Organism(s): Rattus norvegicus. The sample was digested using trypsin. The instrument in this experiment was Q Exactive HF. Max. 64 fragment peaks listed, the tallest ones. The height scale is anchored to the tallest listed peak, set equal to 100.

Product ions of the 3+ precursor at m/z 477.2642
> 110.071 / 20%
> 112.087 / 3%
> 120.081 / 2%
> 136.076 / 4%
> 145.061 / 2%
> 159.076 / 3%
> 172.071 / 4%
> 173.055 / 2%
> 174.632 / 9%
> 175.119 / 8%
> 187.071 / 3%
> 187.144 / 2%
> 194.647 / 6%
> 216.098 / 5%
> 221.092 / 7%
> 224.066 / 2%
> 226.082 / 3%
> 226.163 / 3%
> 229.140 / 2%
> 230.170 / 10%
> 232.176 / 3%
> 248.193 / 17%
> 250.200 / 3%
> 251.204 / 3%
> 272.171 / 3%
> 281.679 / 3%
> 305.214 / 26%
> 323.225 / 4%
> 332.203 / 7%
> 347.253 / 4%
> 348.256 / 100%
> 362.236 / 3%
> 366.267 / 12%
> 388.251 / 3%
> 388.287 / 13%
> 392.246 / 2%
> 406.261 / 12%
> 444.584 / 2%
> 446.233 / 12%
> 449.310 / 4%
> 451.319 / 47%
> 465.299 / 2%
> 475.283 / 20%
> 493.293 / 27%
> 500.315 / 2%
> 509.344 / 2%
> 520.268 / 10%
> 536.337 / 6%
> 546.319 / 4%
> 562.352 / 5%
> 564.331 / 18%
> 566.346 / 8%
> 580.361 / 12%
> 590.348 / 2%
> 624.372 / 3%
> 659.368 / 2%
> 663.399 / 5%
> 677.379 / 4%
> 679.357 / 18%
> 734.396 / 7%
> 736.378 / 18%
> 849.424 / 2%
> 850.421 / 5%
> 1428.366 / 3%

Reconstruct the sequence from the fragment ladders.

The neutral mass is 1428.771 Da for the 3+ precursor at m/z 477.2642.

In the b series, reading runs from the N-terminus and begins at a proton (1.007):
b1 406.261: +405.254 = T with the terminal +304.21
b2 493.293: +87.032 = S
b3 564.331: +71.038 = A
b4 679.357: +115.026 = D
b5 736.378: +57.021 = G
b6 850.421: +114.043 = N
Difference between MH+ less water and the last b ion: 561.35 = a gap that may be E + K(+304.21) (this step gives no order)

Combined: [TMTpro]-TSADGN[gap 561.35]. These steps give only the mass of each gap.

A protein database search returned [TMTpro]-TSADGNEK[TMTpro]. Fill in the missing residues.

Gap 561.35 -> EK[TMTpro] (561.345)
Whole peptide: calculated 1428.771 Da, measured 1428.771.

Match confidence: firm
Annotation: 451.319 y1 +K[TMTpro]; 226.163 y1++; 580.361 y2 +E; 406.261 b1 +[TMTpro]-T; 493.293 b2 +S; 564.331 b3 +A; 679.357 b4 +D; 736.378 b5 +G; 850.421 b6 +N; 562.352 y2-H2O; 281.679 y2-H2O++; 677.379 y3-NH3; 734.396 y4-NH3; 849.424 y5-NH3; 475.283 b2-H2O; 546.319 b3-H2O; 465.299 a2; 536.337 a3; 305.214 cleaved tag